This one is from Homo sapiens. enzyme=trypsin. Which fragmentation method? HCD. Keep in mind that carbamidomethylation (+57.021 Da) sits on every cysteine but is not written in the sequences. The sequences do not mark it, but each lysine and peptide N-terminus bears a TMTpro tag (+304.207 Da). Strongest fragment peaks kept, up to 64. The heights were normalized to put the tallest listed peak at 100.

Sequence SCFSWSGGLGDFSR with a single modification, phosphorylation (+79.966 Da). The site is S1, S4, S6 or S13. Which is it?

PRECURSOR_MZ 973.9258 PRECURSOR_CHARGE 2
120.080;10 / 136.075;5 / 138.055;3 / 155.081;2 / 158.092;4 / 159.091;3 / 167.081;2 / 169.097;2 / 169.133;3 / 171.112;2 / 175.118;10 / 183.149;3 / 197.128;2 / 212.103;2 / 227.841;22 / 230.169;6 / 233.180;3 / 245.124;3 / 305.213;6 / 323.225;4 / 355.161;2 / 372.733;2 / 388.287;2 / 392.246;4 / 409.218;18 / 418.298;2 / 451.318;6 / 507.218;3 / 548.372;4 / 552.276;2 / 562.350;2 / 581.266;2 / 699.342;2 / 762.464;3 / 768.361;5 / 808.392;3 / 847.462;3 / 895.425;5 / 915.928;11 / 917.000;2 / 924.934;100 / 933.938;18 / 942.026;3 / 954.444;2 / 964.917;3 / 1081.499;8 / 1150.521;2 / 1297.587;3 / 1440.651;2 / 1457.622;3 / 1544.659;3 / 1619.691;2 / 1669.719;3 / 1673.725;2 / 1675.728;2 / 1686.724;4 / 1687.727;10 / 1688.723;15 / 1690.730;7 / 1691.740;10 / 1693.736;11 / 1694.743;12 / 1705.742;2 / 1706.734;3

The observation of y9 at 895.425 and y10 at 1081.499 is consistent with S4 and inconsistent with S6. The fragment evidence, b1 at 392.246, b2 at 552.276 and b3 at 699.342, agrees with S4 but not with S1. On the basis of y3 at 409.218, y9 at 895.425 and y10 at 1081.499, the site that fits is S4, not S13. Site = S4; peptide = SCFS[Phospho]WSGGLGDFSR.

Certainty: 99%
Interpreted peaks:
120.08 imm(F)
158.09 y1-NH3
159.09 imm(W)
171.11 internal GL
175.12 y1
245.12 y2-NH3
305.21 whole tag
392.25 b1
409.22 y3
507.22 y4-NH3
552.28 b2
581.27 y5
699.34 b3
768.36 b4-H3PO4
808.39 y8
895.43 y9
924.93 precursor-H3PO4++
954.44 b5-H3PO4
964.92 precursor-H2O++
1081.50 y10
1150.52 y11-H3PO4
1297.59 y12-H3PO4
1440.65 b11-H3PO4
1457.62 y13-H3PO4